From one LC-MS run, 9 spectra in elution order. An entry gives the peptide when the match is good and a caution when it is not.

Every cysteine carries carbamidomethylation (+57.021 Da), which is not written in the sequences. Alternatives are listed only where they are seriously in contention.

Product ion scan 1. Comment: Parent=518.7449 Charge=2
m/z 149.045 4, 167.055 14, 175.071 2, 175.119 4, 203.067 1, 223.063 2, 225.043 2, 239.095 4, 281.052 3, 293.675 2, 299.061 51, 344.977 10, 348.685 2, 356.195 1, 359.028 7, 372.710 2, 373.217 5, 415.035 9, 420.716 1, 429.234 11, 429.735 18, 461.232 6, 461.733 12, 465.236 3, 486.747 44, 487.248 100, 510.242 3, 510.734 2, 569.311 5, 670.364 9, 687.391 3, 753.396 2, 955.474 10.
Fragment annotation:
175.12,y1
373.22,y3
293.68,y5 2+
687.39,y6
461.23,y8 2+
203.07,b2
356.20,y3-NH3
569.31,y5-NH3
670.36,y6-NH3
429.23,y8-CH4SO 2+
175.07,a2
486.75,prec-CH4SO 2+
Leading candidate: DSM(+15.99)TGRPTR
Est. probability: 90%
Competing matches: none
Elemental formula: C39H69N15O16S
Mass error: -1.4 ppm
Bond coverage: 6 of 8
Protein: Cytosol aminopeptidase (loopin-1, Q7K2S9)
Location: 505-513
Taxon: Drosophila melanogaster
Measured neutral mass: 1035.475 Da
Order not shown by the fragments: G5-R6, P7-T8

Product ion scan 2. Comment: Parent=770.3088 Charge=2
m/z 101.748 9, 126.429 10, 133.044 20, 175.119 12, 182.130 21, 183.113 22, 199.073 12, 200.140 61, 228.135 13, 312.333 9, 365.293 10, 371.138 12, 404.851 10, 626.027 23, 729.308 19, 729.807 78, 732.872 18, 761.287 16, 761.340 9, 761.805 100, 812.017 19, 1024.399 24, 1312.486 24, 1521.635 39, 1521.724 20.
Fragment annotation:
175.12,y1
761.34,y6
1312.49,y10
228.14,b2
371.14,b3-NH3
200.14,a2
761.81,prec-NH3 2+
133.04,imm. C(cam)
Leading candidate: QVCEDM(+15.99)QNQTDR
Est. probability: 45%
Competing matches: none
Measured neutral mass: 1538.603 Da

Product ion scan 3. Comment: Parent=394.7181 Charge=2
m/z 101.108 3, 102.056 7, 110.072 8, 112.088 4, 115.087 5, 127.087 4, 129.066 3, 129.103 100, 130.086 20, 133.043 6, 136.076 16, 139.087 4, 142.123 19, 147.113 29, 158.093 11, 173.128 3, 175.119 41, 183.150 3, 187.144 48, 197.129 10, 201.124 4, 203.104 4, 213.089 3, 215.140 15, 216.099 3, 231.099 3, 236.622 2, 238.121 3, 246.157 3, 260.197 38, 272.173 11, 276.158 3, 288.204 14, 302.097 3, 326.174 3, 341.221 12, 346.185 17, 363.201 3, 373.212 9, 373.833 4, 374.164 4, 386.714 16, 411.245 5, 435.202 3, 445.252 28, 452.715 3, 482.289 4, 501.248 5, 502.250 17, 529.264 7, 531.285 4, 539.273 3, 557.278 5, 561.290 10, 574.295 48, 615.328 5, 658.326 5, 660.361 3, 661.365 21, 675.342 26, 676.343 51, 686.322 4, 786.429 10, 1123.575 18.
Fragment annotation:
175.12,y1
346.19,y3
445.25,y4
574.30,y5
675.34,y6
215.14,b2
158.09,y1-NH3
197.13,b2-H2O
326.17,b3-H2O
187.14,a2
102.06,imm. E
112.09,imm. R-NH3
Leading candidate: ITEVGNR
Est. probability: 90%
Competing matches: none
Elemental formula: C32H57N11O12
Mass error: +3.6 ppm
Bond coverage: 5 of 6
Protein: GTP:AMP phosphotransferase, mitochondrial (Ak3, Q9VGU6)
Location: 77-83
Taxon: Drosophila melanogaster
Measured neutral mass: 787.422 Da
Order not shown by the fragments: G5-N6

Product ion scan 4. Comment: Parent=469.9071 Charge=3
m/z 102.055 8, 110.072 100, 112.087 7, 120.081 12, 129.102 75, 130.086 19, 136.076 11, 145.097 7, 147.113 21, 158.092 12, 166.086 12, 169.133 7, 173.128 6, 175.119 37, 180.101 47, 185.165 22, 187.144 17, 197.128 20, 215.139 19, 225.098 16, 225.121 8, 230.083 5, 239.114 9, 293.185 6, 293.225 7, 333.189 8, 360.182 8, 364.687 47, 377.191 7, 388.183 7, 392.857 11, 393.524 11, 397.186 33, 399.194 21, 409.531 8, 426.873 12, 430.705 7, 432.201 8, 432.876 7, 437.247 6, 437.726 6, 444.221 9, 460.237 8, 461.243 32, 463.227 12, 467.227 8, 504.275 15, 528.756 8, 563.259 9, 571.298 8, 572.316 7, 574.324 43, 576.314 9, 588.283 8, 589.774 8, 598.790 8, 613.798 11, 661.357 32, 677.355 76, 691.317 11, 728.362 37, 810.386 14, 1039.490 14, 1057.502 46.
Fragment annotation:
175.12,y1
333.19,y3
461.24,y4
574.32,y5
661.36,y6
528.76,y10 2+
215.14,b2
158.09,y1-NH3
444.22,y4-NH3
1039.49,y10-NH3
588.28,y11-H2O 2+
197.13,b2-H2O
1057.50,b10-H2O
187.14,a2
110.07,imm. H
112.09,imm. R-NH3
Leading candidate: LTHSGNHSLQTGR
Est. probability: 95%
Competing matches: none
Elemental formula: C57H94N22O20
Mass error: -1.4 ppm
Bond coverage: 7 of 12
Protein: WD repeat-containing protein on Y chromosome (WDY, B4F7L9)
Location: 664-676
Taxon: Drosophila melanogaster
Measured neutral mass: 1406.699 Da
Order not shown by the fragments: L1-T2, S4-H7, T11-G12

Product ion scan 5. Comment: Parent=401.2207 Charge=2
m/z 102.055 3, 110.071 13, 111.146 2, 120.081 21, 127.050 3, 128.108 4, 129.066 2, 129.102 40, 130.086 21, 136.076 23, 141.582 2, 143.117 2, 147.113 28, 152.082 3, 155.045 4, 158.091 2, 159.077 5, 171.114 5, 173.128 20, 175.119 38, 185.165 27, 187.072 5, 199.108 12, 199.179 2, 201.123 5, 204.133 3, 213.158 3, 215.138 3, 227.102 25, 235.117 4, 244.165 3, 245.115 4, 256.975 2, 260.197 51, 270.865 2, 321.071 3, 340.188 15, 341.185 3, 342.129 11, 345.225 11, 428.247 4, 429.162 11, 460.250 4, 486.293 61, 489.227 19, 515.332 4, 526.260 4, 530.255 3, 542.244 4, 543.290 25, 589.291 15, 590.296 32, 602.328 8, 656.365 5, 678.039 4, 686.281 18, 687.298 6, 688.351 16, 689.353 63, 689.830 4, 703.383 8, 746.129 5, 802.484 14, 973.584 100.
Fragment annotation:
147.11,y1
260.20,y2
486.29,y4
688.35,y6
201.12,b2
542.24,b5
129.10,y1-H2O
130.09,y1-NH3
173.13,a2
340.19,PEI internal
342.13,DPE internal
429.16,SDPE internal
102.06,imm. E
Leading candidate: ISDPEIK
Est. probability: 75%
Competing matches: none
Measured neutral mass: 800.427 Da

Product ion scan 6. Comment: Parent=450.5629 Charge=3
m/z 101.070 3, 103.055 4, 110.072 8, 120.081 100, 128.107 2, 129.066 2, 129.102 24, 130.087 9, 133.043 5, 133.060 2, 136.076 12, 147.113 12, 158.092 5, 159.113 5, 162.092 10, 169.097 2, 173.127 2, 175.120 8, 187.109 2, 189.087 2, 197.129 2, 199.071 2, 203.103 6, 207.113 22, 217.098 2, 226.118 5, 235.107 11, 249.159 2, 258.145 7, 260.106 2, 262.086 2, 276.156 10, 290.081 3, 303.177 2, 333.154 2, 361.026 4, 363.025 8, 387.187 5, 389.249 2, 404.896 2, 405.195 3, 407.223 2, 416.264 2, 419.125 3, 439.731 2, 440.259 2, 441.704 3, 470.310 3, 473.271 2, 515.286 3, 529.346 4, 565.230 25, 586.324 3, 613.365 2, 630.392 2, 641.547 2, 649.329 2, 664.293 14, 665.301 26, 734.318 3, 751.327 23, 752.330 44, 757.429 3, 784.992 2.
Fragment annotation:
147.11,y1
276.16,y2
187.11,y3 2+
203.10,b2
405.20,b4
129.10,y1-H2O
130.09,y1-NH3
258.15,y2-H2O
387.19,b4-H2O
Leading candidate: TTTTTTTTPAPEK
Est. probability: 70%
Competing matches: none
Measured neutral mass: 1348.667 Da

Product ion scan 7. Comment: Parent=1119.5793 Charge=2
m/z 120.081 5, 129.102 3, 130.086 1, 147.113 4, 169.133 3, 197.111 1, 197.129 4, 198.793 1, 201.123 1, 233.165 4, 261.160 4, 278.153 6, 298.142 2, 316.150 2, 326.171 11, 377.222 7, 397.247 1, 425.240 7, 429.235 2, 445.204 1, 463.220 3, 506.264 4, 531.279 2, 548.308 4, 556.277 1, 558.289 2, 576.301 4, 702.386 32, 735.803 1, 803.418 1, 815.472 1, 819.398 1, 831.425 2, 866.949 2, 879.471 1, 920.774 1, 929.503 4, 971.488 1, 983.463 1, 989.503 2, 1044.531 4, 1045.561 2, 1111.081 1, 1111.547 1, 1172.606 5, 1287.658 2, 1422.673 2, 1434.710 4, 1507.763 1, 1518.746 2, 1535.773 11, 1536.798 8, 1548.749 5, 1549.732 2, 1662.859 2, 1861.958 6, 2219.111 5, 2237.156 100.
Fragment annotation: -
Leading candidate: no reliable match
Measured neutral mass: 2237.144 Da
Part of the spectrum fits: FLDSLLNFDKDNIPVEVMK (2+, m/z 1119.08): y1 147.11, b2 261.16, y2 278.15, y3 377.22, b4 463.22, y4 506.26, b5 576.30, y6 702.39, y7 815.47, y11 1287.66, b13 1535.77

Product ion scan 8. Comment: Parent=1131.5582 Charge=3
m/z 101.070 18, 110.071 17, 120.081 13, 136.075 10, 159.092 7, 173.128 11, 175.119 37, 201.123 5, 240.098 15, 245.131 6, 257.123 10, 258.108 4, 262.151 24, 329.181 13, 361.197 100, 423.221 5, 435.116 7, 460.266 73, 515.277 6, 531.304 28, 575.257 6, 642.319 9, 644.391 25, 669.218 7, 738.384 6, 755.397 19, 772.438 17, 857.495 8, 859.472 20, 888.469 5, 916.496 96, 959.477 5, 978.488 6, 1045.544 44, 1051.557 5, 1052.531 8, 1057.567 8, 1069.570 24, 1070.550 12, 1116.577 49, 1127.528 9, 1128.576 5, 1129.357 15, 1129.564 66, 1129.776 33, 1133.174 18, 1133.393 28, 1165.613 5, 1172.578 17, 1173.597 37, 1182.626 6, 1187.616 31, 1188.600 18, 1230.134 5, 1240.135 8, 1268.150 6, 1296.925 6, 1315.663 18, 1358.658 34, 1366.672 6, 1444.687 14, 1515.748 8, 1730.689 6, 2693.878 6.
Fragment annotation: -
Leading candidate: none found
Measured neutral mass: 3391.653 Da
Part of the spectrum fits: SLQQQGITNVLVDGM(+15.99)DYAEQAAEGSQLAVWR (3+, m/z 1131.87): y1 175.12, b2 201.12, b3 329.18, y2 361.20, y3 460.27, y4 531.30, b6 642.32, y5 644.39, y7 859.47, y8 916.50, y9 1045.54, b10 1069.57, y10 1116.58, y11 1187.62, y14 1515.75

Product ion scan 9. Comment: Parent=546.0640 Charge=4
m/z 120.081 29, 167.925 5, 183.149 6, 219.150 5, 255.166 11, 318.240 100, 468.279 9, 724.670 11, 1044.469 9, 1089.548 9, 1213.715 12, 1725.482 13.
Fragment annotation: -
Leading candidate: not identified
Measured neutral mass: 2180.227 Da

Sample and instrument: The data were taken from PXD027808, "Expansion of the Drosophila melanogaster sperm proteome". The material is from Drosophila melanogaster. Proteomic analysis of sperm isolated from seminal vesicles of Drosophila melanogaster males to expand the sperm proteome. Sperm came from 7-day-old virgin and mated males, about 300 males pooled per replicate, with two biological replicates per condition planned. Conditions of this sample: strain: w1118; material: sperm from seminal vesicles; time: 7 days old; medium: cornmeal medium. Cleavage enzyme: trypsin. Data acquired on Q Exactive.